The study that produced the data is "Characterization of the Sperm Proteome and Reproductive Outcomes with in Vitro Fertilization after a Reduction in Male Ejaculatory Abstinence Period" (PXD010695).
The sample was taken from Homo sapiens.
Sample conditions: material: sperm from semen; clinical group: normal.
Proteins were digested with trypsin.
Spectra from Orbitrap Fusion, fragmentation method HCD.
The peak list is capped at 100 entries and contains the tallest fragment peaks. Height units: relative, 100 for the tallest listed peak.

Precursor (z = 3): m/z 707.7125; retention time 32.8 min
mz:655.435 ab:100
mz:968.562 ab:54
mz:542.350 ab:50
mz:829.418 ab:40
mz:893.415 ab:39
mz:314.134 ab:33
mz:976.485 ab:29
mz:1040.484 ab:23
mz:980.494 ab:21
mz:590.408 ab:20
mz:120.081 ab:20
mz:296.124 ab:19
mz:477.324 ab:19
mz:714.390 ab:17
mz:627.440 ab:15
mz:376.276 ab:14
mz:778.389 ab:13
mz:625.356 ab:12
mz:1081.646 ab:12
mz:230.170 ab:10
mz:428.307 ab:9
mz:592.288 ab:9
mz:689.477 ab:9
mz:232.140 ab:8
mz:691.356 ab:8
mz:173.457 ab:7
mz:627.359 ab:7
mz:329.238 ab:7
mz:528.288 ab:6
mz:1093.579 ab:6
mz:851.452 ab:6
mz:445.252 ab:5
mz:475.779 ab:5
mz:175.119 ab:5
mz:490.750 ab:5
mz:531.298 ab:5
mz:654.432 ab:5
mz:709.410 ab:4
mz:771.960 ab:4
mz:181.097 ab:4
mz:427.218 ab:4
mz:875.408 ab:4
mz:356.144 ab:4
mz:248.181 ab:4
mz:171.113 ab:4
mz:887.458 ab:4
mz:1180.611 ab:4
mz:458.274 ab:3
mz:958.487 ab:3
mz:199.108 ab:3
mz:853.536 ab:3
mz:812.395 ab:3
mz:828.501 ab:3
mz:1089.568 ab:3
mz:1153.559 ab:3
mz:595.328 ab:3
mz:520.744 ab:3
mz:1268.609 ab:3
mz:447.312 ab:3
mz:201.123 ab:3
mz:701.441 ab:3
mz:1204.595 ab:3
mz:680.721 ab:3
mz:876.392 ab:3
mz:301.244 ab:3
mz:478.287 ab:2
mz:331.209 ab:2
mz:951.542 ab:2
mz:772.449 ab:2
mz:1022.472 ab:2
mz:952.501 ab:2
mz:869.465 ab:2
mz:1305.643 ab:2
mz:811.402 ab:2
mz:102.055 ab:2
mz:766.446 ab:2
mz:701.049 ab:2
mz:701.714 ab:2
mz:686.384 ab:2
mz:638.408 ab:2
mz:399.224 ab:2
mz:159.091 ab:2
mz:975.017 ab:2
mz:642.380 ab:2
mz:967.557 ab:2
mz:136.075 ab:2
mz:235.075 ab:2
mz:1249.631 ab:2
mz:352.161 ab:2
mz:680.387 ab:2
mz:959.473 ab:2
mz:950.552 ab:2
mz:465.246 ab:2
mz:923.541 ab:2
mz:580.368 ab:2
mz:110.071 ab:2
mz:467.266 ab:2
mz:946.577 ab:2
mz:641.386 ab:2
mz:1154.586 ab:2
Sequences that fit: {"[+229.1629]-VVNLPTDLFN[+0.9840]SVM[+15.9949]NVGR": "99%"}
Theoretical neutral mass: 2120.1139 Da
Precursor mass error: +0.8 ppm
Backbone bonds with an ion: 15 of 16
Peak assignments: [(120.081, "imm. F"), (171.113, "internal PT-CO"), (175.119, "y1+"), (181.097, "internal PT-H2O"), (199.108, "internal PT"), (230.170, "cleaved tag"), (232.140, "y2+"), (296.124, "internal PTD-H2O"), (301.244, "a1+"), (314.134, "internal PTD"), (329.238, "b1+"), (331.209, "y3+"), (427.218, "internal LPTD"), (428.307, "b2+"), (445.252, "y4+"), (520.744, "y9++"), (528.288, "y5-CH4SO+"), (542.350, "b3+"), (592.288, "y5+"), (627.359, "y6-CH4SO+"), (627.440, "a4+"), (638.408, "b4-NH3+"), (655.435, "b4+"), (686.384, "prec-CH4SO+++"), (691.356, "y6+"), (701.714, "prec-H2O+++"), (714.390, "y7-CH4SO+"), (778.389, "y7+"), (829.418, "y8-CH4SO+"), (853.536, "b6+"), (875.408, "y8-H2O+"), (876.392, "y8-NH3+"), (893.415, "y8+"), (950.552, "b7-H2O+"), (951.542, "b7-NH3+"), (968.562, "b7+"), (976.485, "y9-CH4SO+"), (1022.472, "y9-H2O+"), (1040.484, "y9+"), (1081.646, "b8+"), (1089.568, "y10-CH4SO+"), (1153.559, "y10+"), (1204.595, "y11-CH4SO+"), (1305.643, "y12-CH4SO+")]